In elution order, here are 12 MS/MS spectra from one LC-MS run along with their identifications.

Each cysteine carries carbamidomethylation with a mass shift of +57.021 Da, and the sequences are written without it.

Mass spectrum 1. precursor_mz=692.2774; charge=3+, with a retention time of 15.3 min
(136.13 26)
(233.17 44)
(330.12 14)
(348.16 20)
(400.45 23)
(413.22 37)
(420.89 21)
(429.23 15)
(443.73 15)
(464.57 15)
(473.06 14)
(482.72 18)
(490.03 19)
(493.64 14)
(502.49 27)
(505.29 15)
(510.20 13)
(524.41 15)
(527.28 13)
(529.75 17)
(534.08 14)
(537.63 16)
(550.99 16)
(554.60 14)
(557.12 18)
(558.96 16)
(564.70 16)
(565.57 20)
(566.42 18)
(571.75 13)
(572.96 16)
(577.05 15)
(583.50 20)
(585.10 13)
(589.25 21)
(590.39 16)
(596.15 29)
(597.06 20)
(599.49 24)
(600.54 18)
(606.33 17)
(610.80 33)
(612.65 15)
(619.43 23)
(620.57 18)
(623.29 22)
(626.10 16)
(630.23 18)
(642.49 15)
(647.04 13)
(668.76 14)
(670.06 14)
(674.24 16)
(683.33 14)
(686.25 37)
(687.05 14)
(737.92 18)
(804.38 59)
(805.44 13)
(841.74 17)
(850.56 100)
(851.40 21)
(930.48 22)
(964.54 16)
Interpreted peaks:
mz,ion
804.38,y7
964.54,y8 +C
850.56,y14++
930.48,y15++ +C
473.06,b5
686.25,p-H2O+++
136.13,Imm-Y
805.44,y7 iso1
Best candidate: TGGCPEDCAYCPQSAHHK
Certainty: probable, 90%
Error: +0.6 ppm
Order not fixed by the main ion series: T1-G3, E6-Y10, P12-K18

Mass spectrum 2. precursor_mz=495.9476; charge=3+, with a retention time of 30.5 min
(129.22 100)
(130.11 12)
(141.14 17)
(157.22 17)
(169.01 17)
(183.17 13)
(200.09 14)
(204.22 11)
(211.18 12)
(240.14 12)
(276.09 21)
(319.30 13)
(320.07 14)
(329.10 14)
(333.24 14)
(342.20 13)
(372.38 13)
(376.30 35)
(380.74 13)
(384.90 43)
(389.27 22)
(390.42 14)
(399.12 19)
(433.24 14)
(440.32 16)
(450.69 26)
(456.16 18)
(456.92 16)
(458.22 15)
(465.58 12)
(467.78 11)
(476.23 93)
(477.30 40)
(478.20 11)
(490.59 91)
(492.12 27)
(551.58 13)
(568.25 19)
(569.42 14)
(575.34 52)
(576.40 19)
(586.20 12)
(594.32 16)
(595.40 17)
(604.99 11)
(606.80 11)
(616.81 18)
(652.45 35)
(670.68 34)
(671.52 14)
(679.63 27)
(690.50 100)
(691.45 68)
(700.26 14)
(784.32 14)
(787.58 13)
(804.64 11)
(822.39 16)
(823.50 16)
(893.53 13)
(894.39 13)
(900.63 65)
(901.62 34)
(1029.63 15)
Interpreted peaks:
mz,ion
276.09,y2 +TR
389.27,y3 +L
476.23,y4 +S
575.34,y5 +V
690.50,y6 +D
900.63,y8 +PL
450.69,y8++
1029.63,y9 +E
679.63,y12++ +EAK
329.10,b3 +KEA
586.20,b5 +KE
342.20,b6++ +P
399.12,b7++ +L
456.16,b8++ +D
458.22,y4-H2O
240.14,b2-H2O
440.32,b4-NH3
568.25,b5-H2O
893.53,b8-H2O
477.30,y4 iso1
576.40,y5 iso1
901.62,y8 iso1
Best candidate: KEAKEPLDVSLTR
Certainty: secure, 99%
Error: +0.7 ppm
Order not fixed by the main ion series: E2-A3, T12-R13

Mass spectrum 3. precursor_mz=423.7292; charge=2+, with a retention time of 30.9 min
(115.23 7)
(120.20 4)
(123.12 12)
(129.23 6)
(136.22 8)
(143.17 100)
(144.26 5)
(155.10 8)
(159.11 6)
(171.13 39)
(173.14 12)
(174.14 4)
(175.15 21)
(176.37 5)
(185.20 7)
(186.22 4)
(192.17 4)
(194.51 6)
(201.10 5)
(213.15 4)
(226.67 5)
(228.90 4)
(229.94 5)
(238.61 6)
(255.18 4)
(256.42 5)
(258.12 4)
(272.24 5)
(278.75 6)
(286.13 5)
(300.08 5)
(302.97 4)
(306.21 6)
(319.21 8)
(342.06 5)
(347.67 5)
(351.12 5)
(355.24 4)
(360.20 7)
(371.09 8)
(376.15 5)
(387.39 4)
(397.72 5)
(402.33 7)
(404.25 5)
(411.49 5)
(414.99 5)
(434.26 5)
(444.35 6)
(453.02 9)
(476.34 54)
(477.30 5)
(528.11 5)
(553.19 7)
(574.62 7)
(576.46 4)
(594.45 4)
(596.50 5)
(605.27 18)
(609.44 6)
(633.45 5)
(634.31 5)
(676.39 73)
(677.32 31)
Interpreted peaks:
mz,ion
175.15,y1 +R
306.21,y2 +M
476.34,y4 +GL
605.27,y5 +E
676.39,y6 +A
171.13,b2 +AV
143.17,a2
477.30,y4 iso1
677.32,y6 iso1
Best candidate: AVAEGLMR
Certainty: probable, 95%
Error: +1.1 ppm
Order not fixed by the main ion series: A1-V2, G5-L6

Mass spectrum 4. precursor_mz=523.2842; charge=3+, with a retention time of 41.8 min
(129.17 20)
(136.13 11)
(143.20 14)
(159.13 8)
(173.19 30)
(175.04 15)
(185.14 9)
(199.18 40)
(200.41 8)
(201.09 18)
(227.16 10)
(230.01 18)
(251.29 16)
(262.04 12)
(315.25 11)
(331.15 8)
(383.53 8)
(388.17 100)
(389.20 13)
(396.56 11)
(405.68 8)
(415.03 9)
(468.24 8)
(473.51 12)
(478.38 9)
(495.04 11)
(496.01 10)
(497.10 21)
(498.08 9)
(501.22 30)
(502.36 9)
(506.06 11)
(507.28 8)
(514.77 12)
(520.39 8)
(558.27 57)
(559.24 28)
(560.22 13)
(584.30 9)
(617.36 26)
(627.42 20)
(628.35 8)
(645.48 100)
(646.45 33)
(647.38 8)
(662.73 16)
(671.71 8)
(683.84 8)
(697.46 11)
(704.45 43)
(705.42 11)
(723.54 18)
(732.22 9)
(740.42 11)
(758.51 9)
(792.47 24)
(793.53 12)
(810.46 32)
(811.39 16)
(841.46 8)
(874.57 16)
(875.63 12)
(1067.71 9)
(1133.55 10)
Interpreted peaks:
mz,ion
175.04,y1 +R
331.15,y3 +GV
388.17,y4 +G
501.22,y5 +I
251.29,y5++
558.27,y6 +G
645.48,y7 +S
758.51,y8 +L
1133.55,y12
227.16,b2 +LI
810.46,b8
405.68,b8++
697.46,b15++
740.42,y8-H2O
199.18,a2
389.20,y4 iso1
502.36,y5 iso1
559.24,y6 iso1
646.45,y7 iso1
811.39,b8 iso1
Best candidate: LIAHCGASLSGIGGVR
Certainty: secure, 99%
Error: +0.5 ppm
Order not fixed by the main ion series: A3-H4, C5-S8, G14-V15

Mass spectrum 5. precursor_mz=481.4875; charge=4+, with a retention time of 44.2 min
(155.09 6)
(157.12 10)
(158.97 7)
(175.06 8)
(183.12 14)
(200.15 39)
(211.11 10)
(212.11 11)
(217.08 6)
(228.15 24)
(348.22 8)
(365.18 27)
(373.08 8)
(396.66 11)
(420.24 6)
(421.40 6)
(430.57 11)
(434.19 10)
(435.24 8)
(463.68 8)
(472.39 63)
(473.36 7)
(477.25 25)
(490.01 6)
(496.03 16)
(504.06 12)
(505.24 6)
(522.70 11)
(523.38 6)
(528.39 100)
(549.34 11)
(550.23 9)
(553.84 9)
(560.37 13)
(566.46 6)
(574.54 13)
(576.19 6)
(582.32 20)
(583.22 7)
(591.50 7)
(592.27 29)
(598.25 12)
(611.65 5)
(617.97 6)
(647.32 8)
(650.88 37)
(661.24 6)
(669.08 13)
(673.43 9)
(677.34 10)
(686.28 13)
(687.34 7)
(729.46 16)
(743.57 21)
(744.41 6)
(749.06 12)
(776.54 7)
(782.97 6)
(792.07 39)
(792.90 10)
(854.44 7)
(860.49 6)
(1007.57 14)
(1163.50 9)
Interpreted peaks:
mz,ion
175.06,y1 +R
477.25,y4 +TNS
592.27,y5 +D
729.46,y6 +H
365.18,y6++
860.49,y7 +M
1007.57,y8 +F
504.06,y8++
553.84,y9++ +V
1163.50,y10 +G
582.32,y10++
650.88,y11++ +H
434.19,y11+++
686.28,y12++ +A
743.57,y13++ +N
792.07,y14++ +P
528.39,y14+++
228.15,b2 +IN
157.12,y1-H2O
677.34,y12-H2O++
782.97,y14-H2O++
211.11,b2-NH3
420.24,b4-H2O
523.38,b10-H2O++
200.15,a2
Best candidate: INIPNAHGVFMHDTNSR
Certainty: secure, 99%
Error: -0.4 ppm
Order not fixed by the main ion series: I1-N2, T14-S16

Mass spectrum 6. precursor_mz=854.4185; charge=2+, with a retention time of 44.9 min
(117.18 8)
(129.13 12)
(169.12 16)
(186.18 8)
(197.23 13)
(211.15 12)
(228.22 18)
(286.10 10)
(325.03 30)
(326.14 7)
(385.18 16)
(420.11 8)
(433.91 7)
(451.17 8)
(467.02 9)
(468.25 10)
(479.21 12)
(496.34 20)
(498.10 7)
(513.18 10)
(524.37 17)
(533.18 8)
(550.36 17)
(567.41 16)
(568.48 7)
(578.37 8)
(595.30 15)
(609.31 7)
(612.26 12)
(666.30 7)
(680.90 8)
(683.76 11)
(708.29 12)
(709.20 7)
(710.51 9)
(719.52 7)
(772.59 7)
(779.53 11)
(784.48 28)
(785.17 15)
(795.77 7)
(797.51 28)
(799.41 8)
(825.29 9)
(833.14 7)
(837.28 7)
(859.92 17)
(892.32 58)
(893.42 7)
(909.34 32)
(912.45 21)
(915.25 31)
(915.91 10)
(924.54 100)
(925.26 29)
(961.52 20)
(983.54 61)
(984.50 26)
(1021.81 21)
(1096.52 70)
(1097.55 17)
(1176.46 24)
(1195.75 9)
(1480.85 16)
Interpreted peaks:
mz,ion
524.37,y4
710.51,y6 +GE
797.51,y7 +S
912.45,y8 +D
983.54,y9 +A
1096.52,y10 +I
1195.75,y11 +V
1480.85,y14 +NGN
228.22,b2 +VQ
513.18,b5 +NGN
612.26,b6 +V
211.15,b2-NH3
496.34,b5-NH3
595.30,b6-NH3
779.53,b8-NH3
984.50,y9 iso1
1097.55,y10 iso1
Best candidate: VQNGNVIADSGESYVR
Certainty: secure, 99%
Error: +0.0 ppm
Order not fixed by the main ion series: V1-Q2, N3-N5, G11-E12, S13-R16

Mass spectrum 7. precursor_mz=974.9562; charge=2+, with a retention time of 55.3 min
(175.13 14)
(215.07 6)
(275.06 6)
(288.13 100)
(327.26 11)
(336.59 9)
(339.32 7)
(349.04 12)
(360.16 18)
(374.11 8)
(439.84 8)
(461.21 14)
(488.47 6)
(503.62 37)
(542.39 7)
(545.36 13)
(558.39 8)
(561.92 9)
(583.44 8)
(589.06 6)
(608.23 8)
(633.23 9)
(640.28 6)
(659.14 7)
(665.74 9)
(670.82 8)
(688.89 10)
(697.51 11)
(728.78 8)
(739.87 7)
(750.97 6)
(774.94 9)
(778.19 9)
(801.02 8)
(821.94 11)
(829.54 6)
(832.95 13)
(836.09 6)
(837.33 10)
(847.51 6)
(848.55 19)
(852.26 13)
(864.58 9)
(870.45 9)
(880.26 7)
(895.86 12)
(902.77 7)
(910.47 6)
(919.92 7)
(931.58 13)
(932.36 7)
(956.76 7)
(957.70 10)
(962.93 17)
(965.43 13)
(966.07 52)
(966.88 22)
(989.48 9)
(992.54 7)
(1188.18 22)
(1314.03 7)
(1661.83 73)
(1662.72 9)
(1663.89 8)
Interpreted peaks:
mz,ion
175.13,y1 +R
288.13,y2 +L
503.62,y9++
640.28,y12++ +SGE
697.51,y13++ +N
1661.83,b16
989.48,y9-NH3
910.47,y17-H2O++
966.07,p-H2O++
1662.72,b16 iso1
Best candidate: (-17.03)-QVTMLNSGESGDRTSDLR
Certainty: probable, 90%
Error: +1.1 ppm
Order not fixed by the main ion series: Q1-L5, S7-E9, S10-D16

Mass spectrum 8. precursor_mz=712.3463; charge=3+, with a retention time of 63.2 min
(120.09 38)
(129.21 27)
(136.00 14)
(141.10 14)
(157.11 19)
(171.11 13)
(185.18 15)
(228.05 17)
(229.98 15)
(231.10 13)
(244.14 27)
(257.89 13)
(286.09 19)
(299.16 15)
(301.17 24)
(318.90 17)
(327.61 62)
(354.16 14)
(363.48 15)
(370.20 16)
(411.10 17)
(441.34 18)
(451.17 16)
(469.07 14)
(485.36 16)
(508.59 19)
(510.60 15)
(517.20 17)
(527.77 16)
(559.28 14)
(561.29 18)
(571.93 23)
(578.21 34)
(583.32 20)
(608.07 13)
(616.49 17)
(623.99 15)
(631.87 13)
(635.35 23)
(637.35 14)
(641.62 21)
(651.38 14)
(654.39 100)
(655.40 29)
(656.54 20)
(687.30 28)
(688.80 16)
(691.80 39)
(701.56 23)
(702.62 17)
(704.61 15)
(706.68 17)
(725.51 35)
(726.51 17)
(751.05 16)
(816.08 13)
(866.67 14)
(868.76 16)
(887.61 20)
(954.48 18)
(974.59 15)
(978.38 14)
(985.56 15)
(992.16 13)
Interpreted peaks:
mz,ion
244.14,y2 +PK
654.39,y6
327.61,y6++
725.51,y7 +A
954.48,y9 +TQ
637.35,y6-NH3
706.68,p-H2O+++
120.09,Imm-F
136.00,Imm-Y
655.40,y6 iso1
726.51,y7 iso1
Best candidate: YSPAGQDIAFMTQAPGQQPK
Certainty: probable, 90%
Error: +0.8 ppm
Order not fixed by the main ion series: Y1-M11, T12-Q13, P15-Q18, P19-K20

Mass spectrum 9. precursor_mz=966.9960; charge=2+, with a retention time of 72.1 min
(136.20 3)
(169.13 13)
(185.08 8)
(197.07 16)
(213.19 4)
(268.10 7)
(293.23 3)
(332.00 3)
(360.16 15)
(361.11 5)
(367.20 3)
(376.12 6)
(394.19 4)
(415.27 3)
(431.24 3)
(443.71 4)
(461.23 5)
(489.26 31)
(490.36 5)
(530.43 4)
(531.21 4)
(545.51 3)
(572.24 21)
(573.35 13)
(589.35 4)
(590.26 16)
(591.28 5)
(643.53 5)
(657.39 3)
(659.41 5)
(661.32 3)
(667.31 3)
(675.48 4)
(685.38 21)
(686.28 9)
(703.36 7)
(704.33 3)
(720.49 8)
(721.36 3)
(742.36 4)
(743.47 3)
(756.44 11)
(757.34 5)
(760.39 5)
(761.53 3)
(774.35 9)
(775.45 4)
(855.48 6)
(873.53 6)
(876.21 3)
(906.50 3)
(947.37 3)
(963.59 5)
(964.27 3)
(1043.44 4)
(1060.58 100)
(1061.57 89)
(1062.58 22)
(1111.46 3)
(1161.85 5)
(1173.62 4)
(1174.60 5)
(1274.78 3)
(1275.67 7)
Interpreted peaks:
mz,ion
720.49,y8
906.50,y9 +W
963.59,y10 +G
1060.58,y11 +P
1173.62,y12 +I
1274.78,y13 +T
268.10,b3 +AVP
367.20,b4 +V
530.43,b5 +Y
659.41,b6 +E
760.39,b7 +T
873.53,b8 +I
703.36,y8-NH3
742.36,b7-H2O
855.48,b8-H2O
136.20,Imm-Y
704.33,y8-NH3 iso1
721.36,y8 iso1
Best candidate: AVPVYETIPGWSGTTAGAR
Certainty: secure, 99%
Error: +1.7 ppm
Order not fixed by the main ion series: A1-P3, S12-R19

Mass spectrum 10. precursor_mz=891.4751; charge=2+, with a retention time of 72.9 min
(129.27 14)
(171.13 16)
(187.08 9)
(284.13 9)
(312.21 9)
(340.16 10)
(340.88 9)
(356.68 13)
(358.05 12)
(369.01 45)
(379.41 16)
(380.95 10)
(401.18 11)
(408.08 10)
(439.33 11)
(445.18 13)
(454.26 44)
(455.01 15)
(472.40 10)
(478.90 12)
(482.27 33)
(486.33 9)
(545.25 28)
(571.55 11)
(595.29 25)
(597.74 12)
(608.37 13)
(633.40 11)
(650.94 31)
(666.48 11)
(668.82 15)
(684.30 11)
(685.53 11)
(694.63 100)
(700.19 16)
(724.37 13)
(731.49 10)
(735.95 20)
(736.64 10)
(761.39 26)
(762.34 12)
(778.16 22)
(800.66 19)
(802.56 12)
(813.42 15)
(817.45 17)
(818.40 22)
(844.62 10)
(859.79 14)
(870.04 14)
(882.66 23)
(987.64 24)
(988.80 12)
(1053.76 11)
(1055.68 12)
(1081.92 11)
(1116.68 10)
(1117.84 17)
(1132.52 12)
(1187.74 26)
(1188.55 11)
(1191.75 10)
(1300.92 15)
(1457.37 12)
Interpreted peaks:
mz,ion
545.25,y5
731.49,y7 +DA
802.56,y8 +A
987.64,y10 +GK
1116.68,y11 +E
1187.74,y12 +A
1300.92,y13 +L
650.94,y13++
735.95,y15++ +GI
800.66,y16++ +E
312.21,b3 +(-17.03)-QAE
369.01,b4 +G
482.27,b5 +I
595.29,b6 +L
666.48,b7 +A
284.13,a3
454.26,a5
882.66,p-H2O++
988.80,y10 iso1
1188.55,y12 iso1
Best candidate: (-17.03)-QAEGILAEGKADAVSLAR
Certainty: secure, 99%
Error: +2.1 ppm
Order not fixed by the main ion series: Q1-A2, G9-K10, D12-A13, V14-R18

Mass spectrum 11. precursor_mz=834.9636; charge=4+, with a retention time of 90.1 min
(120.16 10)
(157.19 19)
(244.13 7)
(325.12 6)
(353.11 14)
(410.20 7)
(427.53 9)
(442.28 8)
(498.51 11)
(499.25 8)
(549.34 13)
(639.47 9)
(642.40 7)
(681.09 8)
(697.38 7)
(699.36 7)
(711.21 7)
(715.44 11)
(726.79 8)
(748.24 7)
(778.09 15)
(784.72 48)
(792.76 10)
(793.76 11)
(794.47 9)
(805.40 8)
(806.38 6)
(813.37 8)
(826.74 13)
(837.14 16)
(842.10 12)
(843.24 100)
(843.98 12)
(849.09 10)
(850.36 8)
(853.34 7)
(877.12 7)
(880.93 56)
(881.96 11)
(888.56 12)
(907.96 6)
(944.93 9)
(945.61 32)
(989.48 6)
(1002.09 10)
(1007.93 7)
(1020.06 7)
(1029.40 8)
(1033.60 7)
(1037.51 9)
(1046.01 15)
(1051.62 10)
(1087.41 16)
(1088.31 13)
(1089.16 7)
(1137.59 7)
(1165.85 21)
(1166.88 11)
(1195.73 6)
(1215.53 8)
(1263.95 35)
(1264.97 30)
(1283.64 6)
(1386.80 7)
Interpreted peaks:
mz,ion
784.72,y7
499.25,y9++ +VL
1037.51,y20++
1137.59,y22++ +VT
1165.85,y23++ +G
1215.53,y24++ +V
1263.95,y25++ +P
843.24,y25+++
427.53,b5
498.51,b6 +A
1007.93,b11
1195.73,y11-NH3
793.76,b9-H2O
880.93,y17++ or y26+++
120.16,Imm-F
Best candidate: ALQGGASLLPVGVTAIEGSFAKGDTVLIRGPEGR
Certainty: probable, 90%
Error: +1.5 ppm
Order not fixed by the main ion series: A1-G5, S7-L9, V13-T14, A15-T25, V26-L27, I28-R34

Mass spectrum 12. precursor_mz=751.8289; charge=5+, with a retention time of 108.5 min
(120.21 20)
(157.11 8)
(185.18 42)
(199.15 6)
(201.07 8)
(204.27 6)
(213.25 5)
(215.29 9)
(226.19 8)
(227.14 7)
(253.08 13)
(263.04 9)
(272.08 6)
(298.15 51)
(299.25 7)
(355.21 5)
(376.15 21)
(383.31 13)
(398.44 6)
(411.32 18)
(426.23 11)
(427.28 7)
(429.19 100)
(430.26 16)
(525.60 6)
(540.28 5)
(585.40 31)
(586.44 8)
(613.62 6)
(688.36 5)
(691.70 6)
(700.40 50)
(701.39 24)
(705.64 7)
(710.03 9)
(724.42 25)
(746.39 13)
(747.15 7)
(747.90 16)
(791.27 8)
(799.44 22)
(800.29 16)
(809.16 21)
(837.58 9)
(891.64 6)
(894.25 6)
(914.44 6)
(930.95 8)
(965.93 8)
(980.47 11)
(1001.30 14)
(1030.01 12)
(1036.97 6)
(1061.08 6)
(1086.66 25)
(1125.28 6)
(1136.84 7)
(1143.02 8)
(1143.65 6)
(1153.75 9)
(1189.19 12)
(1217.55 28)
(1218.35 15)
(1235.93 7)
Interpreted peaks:
mz,ion
204.27,y2 +GK
429.19,y4 +PQ
215.29,y4++
585.40,y6 +GV
700.40,y7 +D
799.44,y8 +V
185.18,b2 +IA
298.15,b3 +L
411.32,b4 +I
724.42,b8
837.58,b9 +I
157.11,a2
383.31,a4
120.21,Imm-F
430.26,y4 iso1
586.44,y6 iso1
701.39,y7 iso1
Best candidate: IALIGAGQIGGTLAHLAGLKELGDVVLFDIVDGVPQGK
Certainty: probable, 90%
Error: +1.3 ppm
Order not fixed by the main ion series: I1-A2, G5-Q8, G10-I30, G33-V34, P35-Q36, G37-K38

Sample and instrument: The origin of the sample is Methylorubrum extorquens PA1. Recorded for this sample: strain: PA1; material: bacterial cells. The enzyme used for digestion was trypsin. Acquisition details: instrument Orbitrap Fusion, fragmentation HCD. Fragment masses are of low resolution, good to about 0.5 m/z.